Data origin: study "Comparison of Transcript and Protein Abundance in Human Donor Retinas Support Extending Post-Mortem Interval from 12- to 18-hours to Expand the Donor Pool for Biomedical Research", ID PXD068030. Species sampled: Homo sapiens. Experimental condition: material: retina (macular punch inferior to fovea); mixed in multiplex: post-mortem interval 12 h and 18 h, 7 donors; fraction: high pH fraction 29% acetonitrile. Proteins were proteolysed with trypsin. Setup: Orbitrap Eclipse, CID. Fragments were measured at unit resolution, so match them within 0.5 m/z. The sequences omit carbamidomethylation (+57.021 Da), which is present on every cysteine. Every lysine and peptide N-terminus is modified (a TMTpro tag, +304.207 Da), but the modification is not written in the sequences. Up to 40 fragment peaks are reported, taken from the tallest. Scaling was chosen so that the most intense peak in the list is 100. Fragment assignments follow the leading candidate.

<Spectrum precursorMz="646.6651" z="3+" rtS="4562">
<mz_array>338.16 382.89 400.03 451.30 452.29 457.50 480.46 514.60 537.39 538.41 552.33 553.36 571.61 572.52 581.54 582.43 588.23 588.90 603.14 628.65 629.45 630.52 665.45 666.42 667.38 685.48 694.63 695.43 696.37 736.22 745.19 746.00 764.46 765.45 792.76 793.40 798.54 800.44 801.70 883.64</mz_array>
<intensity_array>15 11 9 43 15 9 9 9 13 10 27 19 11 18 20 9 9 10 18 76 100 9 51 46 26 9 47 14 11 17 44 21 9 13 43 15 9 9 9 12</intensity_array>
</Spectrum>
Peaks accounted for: 338.16 = y2; 451.30 = y3; 452.29 = y3 iso1; 537.39 = b6++; 552.33 = y4; 665.45 = y5; 798.54 = b4
Leading candidate: YCGLCDSIITIYR - 0.99
Mods: only the fixed ones
Chemical formula: C79[13C]7H137N19[15N]2O25S2
Calculated monoisotopic mass: 1936.9711 Da
Precursor error: +1.2 ppm
Backbone bonds with an ion: 6 of 12
Protein: Mitochondrial carrier homolog 2 (MTCH2, Q9Y6C9)
Species: Homo sapiens
Stretches of unproven order: Y1-L4, C5-D6, S7-I8, Y12-R13